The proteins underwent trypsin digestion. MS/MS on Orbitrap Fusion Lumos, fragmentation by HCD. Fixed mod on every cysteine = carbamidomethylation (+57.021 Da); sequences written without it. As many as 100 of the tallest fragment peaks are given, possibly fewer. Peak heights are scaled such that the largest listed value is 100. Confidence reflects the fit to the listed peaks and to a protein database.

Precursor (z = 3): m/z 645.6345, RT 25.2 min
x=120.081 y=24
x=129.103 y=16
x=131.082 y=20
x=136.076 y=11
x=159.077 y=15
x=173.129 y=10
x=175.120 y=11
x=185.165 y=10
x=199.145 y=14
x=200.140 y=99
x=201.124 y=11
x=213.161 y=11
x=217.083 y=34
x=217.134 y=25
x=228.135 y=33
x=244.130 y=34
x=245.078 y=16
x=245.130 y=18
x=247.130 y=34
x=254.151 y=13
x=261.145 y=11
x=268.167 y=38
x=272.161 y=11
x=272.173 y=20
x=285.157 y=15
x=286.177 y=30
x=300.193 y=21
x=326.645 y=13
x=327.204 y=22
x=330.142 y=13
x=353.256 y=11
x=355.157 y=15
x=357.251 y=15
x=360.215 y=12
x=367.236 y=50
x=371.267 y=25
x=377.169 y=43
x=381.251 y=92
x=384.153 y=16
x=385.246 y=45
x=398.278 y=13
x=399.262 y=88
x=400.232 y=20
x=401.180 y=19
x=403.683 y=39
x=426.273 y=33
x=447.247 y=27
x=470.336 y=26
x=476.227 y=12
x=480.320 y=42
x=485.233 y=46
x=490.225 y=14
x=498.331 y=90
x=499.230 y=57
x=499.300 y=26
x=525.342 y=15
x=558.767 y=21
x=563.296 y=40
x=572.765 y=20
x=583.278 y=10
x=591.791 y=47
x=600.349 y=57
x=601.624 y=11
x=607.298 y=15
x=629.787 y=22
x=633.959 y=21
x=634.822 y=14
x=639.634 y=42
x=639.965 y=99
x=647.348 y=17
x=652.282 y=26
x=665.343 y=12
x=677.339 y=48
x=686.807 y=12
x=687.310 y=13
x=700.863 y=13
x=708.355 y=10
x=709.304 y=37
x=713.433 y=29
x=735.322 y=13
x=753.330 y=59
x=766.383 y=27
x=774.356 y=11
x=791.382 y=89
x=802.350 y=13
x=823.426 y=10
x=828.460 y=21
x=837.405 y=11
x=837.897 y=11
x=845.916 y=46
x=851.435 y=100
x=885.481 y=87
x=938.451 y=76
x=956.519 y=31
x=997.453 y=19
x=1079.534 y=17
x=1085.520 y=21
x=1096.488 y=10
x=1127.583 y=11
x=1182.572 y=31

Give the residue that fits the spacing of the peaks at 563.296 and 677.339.
Observed 114.043, residue mass 114.043, matched to asparagine (N).

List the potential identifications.
DEGGRHTPFFNNYRPQ (confidence 99%)

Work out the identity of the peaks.
120.081 -> immonium F | 136.076 -> immonium Y | 217.083 -> a2+ | 244.130 -> y2+ | 245.078 -> b2+ | 326.645 -> b6++ | 377.169 -> b7++ | 400.232 -> y3+ | 490.225 -> b9-H2O++ | 499.230 -> b9++ | 563.296 -> y4+ | 572.765 -> b10++ | 583.278 -> y9-NH3++ | 591.791 -> y9++ | 607.298 -> y15+++ | 629.787 -> b11++ | 639.634 -> precursor-H2O+++ | 639.965 -> precursor-NH3+++ | 652.282 -> b6+ | 677.339 -> y5+ | 686.807 -> b12++ | 687.310 -> b12++ iso1 | 735.322 -> b7-H2O+ | 753.330 -> b7+ | 774.356 -> y6-NH3+ | 791.382 -> y6+ | 837.405 -> y14-NH3++ | 845.916 -> y14++ | 938.451 -> y7+ | 997.453 -> b9+ | 1085.520 -> y8+ | 1182.572 -> y9+